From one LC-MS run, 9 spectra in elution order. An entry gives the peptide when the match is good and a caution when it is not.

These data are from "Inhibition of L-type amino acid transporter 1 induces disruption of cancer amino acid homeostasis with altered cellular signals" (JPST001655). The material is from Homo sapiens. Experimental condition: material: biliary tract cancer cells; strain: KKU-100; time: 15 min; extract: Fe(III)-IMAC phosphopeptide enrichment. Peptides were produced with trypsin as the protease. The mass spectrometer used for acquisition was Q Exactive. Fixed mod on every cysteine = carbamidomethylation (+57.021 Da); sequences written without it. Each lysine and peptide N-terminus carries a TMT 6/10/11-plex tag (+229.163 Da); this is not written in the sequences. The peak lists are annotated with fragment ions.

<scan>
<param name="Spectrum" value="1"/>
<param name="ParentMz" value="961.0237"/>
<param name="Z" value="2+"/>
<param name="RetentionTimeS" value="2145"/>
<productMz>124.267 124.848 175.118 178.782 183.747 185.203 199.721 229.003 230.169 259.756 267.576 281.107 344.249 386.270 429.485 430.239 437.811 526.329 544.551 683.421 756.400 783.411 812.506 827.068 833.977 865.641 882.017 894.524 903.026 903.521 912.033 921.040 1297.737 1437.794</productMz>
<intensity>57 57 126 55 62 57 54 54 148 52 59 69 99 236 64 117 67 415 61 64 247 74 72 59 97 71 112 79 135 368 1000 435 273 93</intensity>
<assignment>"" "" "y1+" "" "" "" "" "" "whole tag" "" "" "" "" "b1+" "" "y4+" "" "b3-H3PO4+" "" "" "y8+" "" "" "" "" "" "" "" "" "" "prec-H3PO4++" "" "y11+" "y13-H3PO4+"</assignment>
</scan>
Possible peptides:
1. RAS(+79.97)PSKPASAPASR (prob. 0.90)

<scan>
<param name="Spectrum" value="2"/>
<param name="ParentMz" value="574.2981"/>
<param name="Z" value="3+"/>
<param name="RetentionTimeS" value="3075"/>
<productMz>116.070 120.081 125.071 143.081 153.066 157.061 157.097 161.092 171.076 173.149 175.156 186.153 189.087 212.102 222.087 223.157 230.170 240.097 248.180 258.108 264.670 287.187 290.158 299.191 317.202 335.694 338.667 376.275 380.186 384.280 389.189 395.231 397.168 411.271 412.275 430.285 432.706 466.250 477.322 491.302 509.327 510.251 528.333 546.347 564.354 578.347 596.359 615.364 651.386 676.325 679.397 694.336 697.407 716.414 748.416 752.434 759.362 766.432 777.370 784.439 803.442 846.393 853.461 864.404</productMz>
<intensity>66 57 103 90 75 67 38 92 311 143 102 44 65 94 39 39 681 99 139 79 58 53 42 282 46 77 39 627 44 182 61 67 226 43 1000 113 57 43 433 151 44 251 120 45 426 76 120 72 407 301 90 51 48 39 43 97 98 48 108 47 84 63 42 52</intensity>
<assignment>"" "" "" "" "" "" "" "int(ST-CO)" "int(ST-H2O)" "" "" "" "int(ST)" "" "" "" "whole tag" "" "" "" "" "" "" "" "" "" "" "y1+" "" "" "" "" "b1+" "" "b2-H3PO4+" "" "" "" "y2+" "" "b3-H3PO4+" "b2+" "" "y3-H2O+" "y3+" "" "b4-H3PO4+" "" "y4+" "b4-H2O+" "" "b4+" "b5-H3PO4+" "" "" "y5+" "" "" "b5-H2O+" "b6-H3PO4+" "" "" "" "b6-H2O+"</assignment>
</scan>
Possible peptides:
1. S(+79.97)LPSTSSTSSTK (prob. 0.99)

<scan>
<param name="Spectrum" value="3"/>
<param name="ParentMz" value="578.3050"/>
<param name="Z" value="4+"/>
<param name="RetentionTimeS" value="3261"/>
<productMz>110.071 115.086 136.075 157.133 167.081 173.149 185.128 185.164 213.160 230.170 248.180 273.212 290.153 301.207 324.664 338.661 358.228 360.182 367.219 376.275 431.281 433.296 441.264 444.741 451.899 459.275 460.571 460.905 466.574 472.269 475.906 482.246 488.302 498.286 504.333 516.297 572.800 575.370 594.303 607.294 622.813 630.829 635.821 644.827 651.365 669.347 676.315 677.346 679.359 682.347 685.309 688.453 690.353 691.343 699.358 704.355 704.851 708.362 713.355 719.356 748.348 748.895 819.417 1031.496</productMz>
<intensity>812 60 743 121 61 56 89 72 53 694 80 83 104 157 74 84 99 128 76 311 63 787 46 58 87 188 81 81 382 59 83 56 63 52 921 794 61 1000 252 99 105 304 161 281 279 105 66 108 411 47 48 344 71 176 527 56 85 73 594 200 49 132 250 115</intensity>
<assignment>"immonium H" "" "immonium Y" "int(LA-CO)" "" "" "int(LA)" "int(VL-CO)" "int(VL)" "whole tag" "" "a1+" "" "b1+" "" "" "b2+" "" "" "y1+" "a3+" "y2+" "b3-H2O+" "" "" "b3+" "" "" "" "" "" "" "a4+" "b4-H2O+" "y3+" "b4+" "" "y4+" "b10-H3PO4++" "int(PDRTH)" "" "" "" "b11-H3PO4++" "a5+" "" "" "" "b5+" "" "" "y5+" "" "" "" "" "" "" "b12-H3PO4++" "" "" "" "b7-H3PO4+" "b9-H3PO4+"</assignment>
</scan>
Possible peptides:
1. AGTGYAS(+79.97)PDRTHVLAAGK (prob. 0.99)

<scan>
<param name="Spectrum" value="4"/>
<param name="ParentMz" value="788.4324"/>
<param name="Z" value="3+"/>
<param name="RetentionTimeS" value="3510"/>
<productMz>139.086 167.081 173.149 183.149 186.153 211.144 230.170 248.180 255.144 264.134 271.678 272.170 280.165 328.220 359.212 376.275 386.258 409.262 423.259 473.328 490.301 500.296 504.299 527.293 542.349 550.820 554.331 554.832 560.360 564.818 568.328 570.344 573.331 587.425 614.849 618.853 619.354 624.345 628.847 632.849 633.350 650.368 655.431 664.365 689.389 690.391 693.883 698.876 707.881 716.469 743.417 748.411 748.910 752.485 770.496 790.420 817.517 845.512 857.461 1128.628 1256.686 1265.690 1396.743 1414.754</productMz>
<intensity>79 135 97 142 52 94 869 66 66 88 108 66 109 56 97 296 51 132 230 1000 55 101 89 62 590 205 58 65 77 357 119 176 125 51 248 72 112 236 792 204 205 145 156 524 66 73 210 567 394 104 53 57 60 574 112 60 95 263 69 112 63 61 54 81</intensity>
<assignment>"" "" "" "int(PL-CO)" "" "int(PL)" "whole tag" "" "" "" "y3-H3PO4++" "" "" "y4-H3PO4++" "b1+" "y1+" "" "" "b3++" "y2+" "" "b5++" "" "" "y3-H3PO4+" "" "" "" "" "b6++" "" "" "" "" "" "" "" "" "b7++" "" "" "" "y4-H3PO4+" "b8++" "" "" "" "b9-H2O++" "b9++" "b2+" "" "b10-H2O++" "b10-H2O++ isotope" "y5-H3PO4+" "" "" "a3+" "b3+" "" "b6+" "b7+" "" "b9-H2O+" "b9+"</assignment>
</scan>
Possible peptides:
1. EKEPGEQASVPLS(+79.97)PK (prob. 0.99)

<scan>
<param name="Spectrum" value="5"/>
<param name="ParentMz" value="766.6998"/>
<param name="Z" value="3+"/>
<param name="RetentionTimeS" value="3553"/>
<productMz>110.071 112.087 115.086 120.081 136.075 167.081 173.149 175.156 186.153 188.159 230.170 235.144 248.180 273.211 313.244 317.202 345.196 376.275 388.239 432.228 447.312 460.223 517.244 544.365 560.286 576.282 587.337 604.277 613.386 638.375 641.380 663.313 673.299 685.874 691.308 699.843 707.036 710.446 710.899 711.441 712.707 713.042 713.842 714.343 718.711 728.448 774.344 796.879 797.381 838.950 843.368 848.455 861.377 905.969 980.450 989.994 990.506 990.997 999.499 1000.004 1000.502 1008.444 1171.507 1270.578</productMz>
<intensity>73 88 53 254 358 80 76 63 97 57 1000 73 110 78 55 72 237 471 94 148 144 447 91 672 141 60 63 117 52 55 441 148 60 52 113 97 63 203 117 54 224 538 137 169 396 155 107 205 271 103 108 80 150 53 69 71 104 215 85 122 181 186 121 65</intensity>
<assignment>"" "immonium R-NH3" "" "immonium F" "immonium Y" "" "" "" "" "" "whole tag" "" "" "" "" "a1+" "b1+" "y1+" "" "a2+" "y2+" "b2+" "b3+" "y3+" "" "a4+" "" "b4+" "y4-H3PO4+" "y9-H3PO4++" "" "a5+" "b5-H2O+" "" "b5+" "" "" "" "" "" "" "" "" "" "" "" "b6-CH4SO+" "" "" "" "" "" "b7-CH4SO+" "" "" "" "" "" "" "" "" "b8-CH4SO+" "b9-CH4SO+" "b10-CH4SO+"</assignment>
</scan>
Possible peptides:
1. DDGSSM(+15.99)SFYVRPS(+79.97)PAK (prob. 0.45)
2. DDGSSM(+15.99)S(+79.97)FYVRPSPAK (prob. 0.40)
3. DDGSSM(+15.99)SFY(+79.97)VRPSPAK (prob. 0.10)
Same sequence; the site is what is uncertain.

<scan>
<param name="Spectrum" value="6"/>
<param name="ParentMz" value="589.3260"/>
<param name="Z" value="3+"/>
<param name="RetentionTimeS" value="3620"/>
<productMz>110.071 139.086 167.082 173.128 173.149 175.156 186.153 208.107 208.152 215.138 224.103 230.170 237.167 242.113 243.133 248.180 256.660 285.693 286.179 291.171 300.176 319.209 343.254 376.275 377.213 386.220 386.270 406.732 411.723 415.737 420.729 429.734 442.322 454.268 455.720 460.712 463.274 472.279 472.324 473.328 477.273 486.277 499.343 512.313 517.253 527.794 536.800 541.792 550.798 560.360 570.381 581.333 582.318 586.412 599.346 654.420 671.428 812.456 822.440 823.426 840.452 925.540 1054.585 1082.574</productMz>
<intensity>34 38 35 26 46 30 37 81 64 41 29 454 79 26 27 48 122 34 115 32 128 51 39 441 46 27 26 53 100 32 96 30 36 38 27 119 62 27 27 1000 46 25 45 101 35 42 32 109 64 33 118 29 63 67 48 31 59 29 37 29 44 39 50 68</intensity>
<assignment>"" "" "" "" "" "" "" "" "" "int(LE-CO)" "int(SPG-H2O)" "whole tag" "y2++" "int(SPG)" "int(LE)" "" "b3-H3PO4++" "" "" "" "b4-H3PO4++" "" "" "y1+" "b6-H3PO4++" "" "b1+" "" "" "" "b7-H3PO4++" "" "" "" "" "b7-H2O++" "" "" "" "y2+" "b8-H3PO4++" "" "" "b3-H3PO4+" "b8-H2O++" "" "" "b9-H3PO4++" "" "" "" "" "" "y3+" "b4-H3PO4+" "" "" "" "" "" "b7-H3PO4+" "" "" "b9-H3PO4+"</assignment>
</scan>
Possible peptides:
1. RGS(+79.97)SPGSLEIPK (prob. 0.95)
2. RGSS(+79.97)PGSLEIPK (prob. 0.05)
Same sequence; the site is what is uncertain.

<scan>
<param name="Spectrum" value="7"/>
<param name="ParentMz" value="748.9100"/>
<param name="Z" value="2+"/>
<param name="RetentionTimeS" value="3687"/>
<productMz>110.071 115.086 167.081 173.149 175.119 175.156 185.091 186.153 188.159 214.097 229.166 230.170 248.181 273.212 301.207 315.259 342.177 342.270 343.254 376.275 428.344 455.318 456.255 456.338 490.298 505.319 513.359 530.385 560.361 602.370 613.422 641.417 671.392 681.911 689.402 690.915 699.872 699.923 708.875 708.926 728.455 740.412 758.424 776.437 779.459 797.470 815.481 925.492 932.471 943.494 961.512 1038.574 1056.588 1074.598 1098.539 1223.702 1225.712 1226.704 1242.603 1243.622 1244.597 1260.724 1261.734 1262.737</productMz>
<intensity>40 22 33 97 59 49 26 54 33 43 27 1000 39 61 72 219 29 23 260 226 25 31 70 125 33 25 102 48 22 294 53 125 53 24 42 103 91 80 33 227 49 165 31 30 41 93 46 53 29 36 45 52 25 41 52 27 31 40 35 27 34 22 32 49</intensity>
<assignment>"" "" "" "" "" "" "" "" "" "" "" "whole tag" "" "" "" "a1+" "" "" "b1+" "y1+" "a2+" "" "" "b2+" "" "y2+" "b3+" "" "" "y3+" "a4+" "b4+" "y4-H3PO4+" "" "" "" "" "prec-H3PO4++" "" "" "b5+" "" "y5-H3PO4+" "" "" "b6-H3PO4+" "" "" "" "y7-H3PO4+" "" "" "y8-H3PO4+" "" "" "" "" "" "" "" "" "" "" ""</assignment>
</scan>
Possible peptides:
1. ILGQSS(+79.97)PEK (prob. 0.85)
2. ILGQS(+79.97)SPEK (prob. 0.10)
Same sequence; the site is what is uncertain.

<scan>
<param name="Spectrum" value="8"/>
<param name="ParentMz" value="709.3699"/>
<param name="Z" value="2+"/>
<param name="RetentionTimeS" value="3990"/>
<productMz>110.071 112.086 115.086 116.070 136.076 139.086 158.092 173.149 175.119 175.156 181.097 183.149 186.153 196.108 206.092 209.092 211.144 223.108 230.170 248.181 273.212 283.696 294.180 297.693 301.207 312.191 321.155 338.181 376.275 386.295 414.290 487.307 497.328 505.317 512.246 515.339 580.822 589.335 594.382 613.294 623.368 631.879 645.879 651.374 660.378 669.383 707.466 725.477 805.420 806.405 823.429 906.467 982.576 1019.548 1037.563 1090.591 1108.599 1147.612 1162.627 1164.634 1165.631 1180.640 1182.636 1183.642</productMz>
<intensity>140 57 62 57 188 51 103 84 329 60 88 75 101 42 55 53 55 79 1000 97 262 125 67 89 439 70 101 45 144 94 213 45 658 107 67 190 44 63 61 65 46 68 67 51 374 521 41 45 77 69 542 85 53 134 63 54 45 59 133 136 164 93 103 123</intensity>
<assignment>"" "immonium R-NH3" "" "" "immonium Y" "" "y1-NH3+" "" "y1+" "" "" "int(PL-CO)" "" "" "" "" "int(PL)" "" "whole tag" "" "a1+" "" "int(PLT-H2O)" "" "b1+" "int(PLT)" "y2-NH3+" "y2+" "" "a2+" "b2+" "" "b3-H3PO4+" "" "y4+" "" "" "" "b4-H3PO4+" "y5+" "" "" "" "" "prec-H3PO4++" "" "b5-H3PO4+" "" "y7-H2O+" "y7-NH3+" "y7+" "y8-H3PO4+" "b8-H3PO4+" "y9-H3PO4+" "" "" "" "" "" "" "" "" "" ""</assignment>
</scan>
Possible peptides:
1. ALT(+79.97)PLTSSYR (prob. 0.99)

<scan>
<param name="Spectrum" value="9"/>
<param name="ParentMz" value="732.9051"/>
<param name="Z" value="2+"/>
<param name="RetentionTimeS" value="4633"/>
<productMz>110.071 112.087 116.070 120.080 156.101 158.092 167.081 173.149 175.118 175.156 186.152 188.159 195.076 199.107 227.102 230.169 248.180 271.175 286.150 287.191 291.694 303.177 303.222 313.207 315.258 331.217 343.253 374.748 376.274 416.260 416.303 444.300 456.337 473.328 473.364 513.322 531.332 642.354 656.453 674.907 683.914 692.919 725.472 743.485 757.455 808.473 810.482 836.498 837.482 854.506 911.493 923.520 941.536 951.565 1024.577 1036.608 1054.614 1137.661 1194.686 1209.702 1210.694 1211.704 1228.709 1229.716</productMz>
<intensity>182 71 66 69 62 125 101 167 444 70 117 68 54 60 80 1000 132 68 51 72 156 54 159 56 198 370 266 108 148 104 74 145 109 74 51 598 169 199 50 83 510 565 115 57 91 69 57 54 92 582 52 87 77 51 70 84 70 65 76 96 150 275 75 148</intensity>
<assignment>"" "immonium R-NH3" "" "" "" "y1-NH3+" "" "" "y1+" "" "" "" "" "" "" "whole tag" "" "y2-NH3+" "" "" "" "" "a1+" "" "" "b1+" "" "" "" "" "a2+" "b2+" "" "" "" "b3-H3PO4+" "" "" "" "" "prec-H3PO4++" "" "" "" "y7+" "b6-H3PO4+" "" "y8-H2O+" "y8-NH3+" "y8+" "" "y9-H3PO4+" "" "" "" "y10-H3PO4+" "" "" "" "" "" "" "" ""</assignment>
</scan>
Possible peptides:
1. TIS(+79.97)PPTLGTLR (prob. 0.99)